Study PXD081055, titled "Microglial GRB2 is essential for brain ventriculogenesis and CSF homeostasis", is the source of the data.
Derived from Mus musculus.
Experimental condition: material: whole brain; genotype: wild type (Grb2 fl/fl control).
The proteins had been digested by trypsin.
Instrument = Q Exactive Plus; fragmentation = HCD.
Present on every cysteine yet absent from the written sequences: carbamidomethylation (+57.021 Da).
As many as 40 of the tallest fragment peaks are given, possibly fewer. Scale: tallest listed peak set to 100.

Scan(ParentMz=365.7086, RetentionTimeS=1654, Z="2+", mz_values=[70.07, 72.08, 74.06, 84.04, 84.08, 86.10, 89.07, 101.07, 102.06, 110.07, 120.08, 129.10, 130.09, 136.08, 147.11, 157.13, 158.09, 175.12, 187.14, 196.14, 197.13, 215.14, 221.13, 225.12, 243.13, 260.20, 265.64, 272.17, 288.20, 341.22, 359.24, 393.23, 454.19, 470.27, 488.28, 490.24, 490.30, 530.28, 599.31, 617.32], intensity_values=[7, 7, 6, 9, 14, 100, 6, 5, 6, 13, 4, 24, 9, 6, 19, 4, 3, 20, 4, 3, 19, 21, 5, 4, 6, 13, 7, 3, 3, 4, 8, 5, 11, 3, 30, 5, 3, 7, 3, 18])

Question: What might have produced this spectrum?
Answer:
1. LEGIGNK (0.95)

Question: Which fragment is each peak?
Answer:
| m/z | ion |
|---|---|
| 84.04 | imm E-18 |
| 84.08 | imm K-17 |
| 86.10 | imm L/I |
| 102.06 | imm E |
| 129.10 | y1-18 |
| 130.09 | y1-17 |
| 147.11 | y1 |
| 215.14 | a2 |
| 225.12 | b2-18 |
| 243.13 | b2 |
| 488.28 | y5 |
| 599.31 | y6-18 |
| 617.32 | y6 |

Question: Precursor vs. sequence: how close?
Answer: Computed m/z 365.7083, giving +0.7 ppm error.

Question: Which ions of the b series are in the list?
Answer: b2.

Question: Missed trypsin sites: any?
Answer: No.